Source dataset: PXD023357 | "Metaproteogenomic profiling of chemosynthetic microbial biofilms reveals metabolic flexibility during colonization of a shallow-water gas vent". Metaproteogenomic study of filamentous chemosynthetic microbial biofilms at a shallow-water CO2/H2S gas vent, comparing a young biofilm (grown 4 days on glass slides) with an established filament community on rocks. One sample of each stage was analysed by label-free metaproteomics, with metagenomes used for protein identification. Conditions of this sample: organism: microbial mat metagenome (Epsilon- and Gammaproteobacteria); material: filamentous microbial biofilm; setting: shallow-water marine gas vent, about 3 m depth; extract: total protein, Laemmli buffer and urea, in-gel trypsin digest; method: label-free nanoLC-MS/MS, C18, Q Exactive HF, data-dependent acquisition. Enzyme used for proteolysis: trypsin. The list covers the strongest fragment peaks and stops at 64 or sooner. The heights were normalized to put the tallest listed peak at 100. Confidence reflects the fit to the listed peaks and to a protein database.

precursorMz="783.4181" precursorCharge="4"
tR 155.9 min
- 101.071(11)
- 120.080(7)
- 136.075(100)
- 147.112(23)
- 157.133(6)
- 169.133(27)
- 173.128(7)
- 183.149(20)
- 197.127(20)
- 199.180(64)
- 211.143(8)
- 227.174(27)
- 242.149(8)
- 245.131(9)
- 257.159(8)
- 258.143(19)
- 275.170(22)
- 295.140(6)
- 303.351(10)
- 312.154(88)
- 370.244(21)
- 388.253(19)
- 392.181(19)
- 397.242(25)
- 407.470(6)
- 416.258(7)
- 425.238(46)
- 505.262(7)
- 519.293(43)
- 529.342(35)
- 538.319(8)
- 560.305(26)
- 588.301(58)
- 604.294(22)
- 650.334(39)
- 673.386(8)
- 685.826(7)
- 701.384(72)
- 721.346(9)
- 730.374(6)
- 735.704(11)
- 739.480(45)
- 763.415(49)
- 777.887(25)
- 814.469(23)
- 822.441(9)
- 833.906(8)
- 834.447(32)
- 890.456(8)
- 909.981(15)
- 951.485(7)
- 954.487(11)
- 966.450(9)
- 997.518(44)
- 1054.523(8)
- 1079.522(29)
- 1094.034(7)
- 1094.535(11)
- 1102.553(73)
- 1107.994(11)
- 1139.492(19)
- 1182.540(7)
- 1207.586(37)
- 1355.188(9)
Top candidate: IIPVDIYLPGC(cam)APRPETLQYALMMLQK, probability 98%
Formula: C143H232N34O38S3; Precursor error: +0.1 ppm; Explained intensity: 70%; Bonds covered: 13 of 26; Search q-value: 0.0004; Neutral mass: 3129.643 Da
Interpreted peaks:
101.071	imm(Q)
136.075	imm(Y)
147.112	y1
169.133	internal PV-CO
183.149	internal IP-CO
197.127	internal PV
199.180	a2
211.143	internal IP
227.174	b2
242.149	internal LQ
245.131	internal LM
257.159	y2-H2O
258.143	y2-NH3
275.170	y2
312.154	internal PVD
370.244	y3-H2O
388.253	y3
392.181	internal DIY
425.238	internal IPVD
505.262	internal DIYL
519.293	y4
538.319	b5
588.301	internal PVDIY
650.334	y5
701.384	internal PVDIYL
763.415	y6
814.469	b7
834.447	y7
909.981	y15²⁺
997.518	y8
1094.034	y19-NH3²⁺
1094.535	y19-NH3²⁺ M+1
1102.553	y19²⁺